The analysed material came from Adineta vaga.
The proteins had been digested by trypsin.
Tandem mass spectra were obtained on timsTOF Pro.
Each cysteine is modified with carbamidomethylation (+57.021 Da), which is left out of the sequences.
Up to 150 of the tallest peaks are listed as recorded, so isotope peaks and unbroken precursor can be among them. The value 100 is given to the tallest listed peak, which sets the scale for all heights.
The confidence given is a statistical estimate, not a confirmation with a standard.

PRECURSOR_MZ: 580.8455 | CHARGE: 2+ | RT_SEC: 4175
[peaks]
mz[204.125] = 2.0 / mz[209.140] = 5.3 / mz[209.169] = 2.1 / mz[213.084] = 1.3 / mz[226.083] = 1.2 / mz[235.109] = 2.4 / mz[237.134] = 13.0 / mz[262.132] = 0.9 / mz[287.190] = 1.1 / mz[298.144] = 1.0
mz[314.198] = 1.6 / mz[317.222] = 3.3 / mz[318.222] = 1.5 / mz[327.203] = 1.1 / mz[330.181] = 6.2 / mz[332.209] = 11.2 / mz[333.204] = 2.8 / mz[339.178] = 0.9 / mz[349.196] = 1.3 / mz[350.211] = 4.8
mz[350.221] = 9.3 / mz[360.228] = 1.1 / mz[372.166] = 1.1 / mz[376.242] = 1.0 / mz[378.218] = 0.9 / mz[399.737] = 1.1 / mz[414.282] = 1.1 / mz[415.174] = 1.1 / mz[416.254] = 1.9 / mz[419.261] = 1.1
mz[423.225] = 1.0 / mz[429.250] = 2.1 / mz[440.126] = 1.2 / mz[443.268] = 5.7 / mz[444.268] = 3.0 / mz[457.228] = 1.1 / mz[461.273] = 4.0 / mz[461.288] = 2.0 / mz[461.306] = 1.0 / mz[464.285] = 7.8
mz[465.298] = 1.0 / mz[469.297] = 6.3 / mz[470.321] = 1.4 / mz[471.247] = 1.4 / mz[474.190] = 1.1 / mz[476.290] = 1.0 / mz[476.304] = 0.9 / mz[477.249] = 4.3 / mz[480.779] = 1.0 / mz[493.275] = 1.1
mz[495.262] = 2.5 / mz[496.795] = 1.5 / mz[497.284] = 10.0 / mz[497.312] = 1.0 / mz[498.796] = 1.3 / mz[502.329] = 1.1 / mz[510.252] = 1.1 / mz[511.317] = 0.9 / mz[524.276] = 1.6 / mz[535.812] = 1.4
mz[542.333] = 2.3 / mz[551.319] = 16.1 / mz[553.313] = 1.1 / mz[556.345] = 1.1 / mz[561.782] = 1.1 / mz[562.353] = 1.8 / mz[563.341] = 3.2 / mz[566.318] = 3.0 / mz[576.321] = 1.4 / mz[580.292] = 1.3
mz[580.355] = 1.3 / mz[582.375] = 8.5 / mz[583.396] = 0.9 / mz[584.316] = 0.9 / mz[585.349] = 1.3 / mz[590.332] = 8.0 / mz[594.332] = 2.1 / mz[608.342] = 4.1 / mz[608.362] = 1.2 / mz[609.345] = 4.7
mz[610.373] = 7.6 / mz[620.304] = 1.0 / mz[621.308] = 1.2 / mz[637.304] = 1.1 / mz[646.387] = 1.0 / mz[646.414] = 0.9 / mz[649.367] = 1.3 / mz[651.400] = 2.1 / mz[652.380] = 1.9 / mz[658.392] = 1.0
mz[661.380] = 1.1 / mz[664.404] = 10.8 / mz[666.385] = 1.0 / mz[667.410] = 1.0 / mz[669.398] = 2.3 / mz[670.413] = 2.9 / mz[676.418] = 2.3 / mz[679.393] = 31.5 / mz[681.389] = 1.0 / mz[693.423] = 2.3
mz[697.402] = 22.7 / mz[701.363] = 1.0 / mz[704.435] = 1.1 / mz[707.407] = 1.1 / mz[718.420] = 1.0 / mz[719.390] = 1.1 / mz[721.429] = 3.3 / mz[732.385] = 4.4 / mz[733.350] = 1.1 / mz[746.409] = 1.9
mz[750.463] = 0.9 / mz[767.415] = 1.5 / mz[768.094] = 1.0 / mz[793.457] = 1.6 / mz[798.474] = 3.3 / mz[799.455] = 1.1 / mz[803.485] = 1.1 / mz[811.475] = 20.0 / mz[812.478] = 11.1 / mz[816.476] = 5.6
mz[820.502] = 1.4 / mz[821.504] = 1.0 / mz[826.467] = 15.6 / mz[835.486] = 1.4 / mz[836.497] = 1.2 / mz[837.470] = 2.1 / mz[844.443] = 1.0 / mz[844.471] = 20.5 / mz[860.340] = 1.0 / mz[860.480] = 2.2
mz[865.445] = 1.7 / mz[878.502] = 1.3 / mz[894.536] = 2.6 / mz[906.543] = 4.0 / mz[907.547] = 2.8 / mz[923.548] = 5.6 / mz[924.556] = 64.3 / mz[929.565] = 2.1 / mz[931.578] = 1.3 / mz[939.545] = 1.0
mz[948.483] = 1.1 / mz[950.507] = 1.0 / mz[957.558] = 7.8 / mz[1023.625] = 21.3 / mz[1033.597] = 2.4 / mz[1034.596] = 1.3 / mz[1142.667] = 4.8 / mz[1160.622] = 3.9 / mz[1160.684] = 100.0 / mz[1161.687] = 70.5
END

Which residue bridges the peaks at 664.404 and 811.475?
The gap comes to 147.071. The residue that fits is phenylalanine (F), residue mass 147.068.

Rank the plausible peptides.
HVLFLSFIGK
Posterior probability: 99%
Other candidates: -

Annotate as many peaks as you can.
| m/z | ion |
|---|---|
| 1160.68 | p |
| 1161.69 | p 13C |
| 924.56 | y8 |
| 679.39 | b6-H2O |
| 697.40 | b6 |
| 1023.63 | y9 |
| 844.47 | b7 |
| 811.48 | y7 |
| 551.32 | y5 |
| 826.47 | b7-H2O |
| 237.13 | b2 |
| 332.21 | b3-H2O |
| 812.48 | y7 13C |
| 664.40 | y6 |
| 497.28 | b4 |
| 350.22 | b3 |
| 582.38 | a5 |
| 464.29 | y4 |
| 957.56 | b8 |
| 610.37 | b5 |
| 816.48 | a7 |
| 209.14 | a2 |
| 906.54 | y8-H2O |
| 461.27 | int(LFLS) |
| 317.22 | y3 |
| 907.55 | y8-H2O 13C |
| 495.26 | int(FLSF) |
| 235.11 | int(SF) |
| 929.57 | a8 |
| 793.46 | y7-H2O |
| 360.23 | int(VLF) |
| 939.55 | b8-H2O |
| 646.39 | y6-H2O |

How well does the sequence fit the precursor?
The m/z should be 580.8450 in theory, so the error is +0.9 ppm.

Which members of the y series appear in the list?
y3, y4, y5, y6, y7, y8 and y9.

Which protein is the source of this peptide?
Serine/threonine-protein kinase RIO3 (EDS130_LOCUS19039, A0A814MNV9, Adineta ricciae), residues 595 to 604; it is shared, with other genes numbering 9.